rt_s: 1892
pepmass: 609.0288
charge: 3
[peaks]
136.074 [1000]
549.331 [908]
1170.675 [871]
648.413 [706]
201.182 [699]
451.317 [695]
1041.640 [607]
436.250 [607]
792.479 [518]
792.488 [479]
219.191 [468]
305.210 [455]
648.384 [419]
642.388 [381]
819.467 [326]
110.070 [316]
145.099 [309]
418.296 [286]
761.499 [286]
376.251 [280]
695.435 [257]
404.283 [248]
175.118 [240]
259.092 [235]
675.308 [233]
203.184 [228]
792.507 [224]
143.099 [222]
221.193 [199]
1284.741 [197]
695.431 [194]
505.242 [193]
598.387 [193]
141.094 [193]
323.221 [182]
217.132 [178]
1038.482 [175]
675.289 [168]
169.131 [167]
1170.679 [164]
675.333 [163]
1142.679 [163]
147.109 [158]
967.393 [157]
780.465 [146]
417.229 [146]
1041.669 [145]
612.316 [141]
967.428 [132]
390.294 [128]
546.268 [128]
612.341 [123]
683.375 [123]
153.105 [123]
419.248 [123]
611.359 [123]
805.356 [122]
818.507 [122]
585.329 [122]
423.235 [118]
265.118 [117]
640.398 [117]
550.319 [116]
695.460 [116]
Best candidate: (itraq8)-MLVIGSQPPFK(itraq8), 99%
Modified residues: an iTRAQ 8-plex tag on the N-terminus and an iTRAQ 8-plex tag on K11
Chemical formula: C71[13C]14H141N19[15N]2O20S
Precursor error: -8.1 ppm
Share of listed intensity explained: 27%
Bond coverage: 9 of 10
Precursor neutral mass: 1824.065 Da
Peak labels:
305.210 whole tag
436.250 b1
451.317 y1
549.331 b2
598.387 y2
648.413 b3
695.431 y10++
695.435 y3
761.499 b4
792.488 y4
818.507 b5

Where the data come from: Organism(s): Arachis hypogaea. The enzyme used for digestion was trypsin. The experiment used TripleTOF 5600 as its mass spectrometer.